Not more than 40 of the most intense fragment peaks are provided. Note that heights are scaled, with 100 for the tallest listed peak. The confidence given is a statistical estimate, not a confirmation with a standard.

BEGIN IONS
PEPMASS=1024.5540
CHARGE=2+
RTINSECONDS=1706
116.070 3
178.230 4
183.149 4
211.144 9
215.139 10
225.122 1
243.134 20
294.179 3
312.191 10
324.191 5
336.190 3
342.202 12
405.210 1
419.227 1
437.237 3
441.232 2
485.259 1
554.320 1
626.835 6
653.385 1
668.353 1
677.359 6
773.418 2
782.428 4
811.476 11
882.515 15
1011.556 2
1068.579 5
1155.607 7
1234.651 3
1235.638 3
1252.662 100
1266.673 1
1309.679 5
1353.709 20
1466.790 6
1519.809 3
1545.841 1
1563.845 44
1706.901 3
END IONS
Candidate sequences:
1) ELVE[Methyl]PLTPSGEAPNQALLR	90%
Modified residues: methylation on E4 | Formula: C90H150N24O30 | Error: -0.7 ppm | Cleavages seen: 11 of 18 | Taxon: Homo sapiens | Residues the ladder does not order: E1-L2, P13-R19
Peaks accounted for: PL-CO internal (183.149); PL internal (211.144); a2 (215.139); b2-H2O (225.122); b2 (243.134); PLT-H2O internal (294.179); PLT internal (312.191); b3-H2O (324.191); b3 (342.202); b4 (485.259); y12++ (626.835); y13-H2O++ (668.353); y13++ (677.359); y15-H2O++ (773.418); y15++ (782.428); y7 (811.476); y8 (882.515); y9 (1011.556); y10 (1068.579); y11 (1155.607); y12-H2O (1234.651); y12-NH3 (1235.638); y12 (1252.662); y13 (1353.709); y14 (1466.790); y15-H2O (1545.841); y15 (1563.845); y16 (1706.901)

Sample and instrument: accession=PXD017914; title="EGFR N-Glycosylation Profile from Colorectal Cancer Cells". The origin of the sample is Homo sapiens. Recorded for this sample: material: EGFR immunoprecipitate from colorectal cancer cells (in-gel digest); extract: EGFR immunoprecipitation, ~170 kDa gel band. Digestion: trypsin. The spectra come from Orbitrap Fusion, and fragmentation was by HCD.